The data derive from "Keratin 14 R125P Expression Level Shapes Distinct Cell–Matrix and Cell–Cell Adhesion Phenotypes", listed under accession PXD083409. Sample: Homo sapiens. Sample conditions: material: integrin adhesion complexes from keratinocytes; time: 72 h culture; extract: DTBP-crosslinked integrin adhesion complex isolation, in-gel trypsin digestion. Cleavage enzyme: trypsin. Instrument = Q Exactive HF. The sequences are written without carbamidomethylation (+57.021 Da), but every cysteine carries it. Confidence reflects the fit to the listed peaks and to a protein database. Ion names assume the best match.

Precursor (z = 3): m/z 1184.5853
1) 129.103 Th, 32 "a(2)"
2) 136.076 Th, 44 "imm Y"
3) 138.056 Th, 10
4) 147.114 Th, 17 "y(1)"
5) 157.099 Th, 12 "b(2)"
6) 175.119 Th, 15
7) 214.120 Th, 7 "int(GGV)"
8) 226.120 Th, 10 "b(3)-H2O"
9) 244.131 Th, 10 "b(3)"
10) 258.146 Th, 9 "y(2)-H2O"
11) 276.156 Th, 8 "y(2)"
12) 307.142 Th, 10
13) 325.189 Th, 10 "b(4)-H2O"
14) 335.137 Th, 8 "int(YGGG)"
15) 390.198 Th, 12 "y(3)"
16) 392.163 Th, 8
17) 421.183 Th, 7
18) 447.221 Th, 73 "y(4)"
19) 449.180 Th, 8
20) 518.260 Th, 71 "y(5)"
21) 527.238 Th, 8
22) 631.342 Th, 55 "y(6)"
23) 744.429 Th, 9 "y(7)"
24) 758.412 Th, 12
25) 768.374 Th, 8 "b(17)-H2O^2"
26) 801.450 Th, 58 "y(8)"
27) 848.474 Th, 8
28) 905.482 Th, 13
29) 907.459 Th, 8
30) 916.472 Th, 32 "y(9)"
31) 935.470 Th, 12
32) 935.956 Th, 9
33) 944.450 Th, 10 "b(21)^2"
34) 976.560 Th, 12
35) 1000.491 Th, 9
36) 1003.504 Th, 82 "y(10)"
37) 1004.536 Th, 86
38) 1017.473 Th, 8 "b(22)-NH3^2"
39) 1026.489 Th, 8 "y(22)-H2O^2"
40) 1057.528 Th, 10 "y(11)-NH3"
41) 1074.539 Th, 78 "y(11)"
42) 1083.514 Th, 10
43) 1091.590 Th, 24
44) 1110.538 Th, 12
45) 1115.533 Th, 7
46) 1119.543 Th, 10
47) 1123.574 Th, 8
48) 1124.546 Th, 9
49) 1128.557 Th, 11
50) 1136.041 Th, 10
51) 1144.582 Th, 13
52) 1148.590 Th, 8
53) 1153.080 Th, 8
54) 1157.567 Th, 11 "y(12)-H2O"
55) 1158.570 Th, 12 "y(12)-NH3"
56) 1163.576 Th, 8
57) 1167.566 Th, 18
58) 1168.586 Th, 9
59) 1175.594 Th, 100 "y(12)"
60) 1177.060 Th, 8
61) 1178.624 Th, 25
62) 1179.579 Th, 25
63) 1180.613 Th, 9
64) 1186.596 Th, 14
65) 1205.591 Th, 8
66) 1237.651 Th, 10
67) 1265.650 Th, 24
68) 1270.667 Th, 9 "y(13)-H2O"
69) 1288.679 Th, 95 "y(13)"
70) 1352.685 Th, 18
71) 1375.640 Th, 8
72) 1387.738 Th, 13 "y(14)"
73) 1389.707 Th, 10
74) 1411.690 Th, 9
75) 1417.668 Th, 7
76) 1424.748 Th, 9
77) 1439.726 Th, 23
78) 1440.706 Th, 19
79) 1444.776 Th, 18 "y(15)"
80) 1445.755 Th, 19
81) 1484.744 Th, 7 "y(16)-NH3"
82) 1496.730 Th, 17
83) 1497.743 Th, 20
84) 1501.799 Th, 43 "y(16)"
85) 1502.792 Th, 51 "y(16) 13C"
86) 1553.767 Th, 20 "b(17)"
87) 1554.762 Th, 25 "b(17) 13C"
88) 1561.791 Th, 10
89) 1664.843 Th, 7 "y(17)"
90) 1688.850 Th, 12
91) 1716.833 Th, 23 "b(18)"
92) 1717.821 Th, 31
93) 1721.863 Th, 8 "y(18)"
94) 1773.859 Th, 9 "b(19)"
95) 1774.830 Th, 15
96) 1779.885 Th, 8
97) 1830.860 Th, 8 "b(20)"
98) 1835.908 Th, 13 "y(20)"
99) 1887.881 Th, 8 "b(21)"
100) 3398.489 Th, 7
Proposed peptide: GVSVSSARFVSSSSSGAYGGGYGGVLTASDGLLAGNEK - 0.99
PTMs: none
Chemical formula: C151H239N43O56
Calculated monoisotopic mass: 3550.7176 Da
Precursor mass error: +4.6 ppm
Intensity explained: 60%
Backbone bonds with an ion: 23 of 37
Order not fixed by the main ion series: G1-V2, V4-A17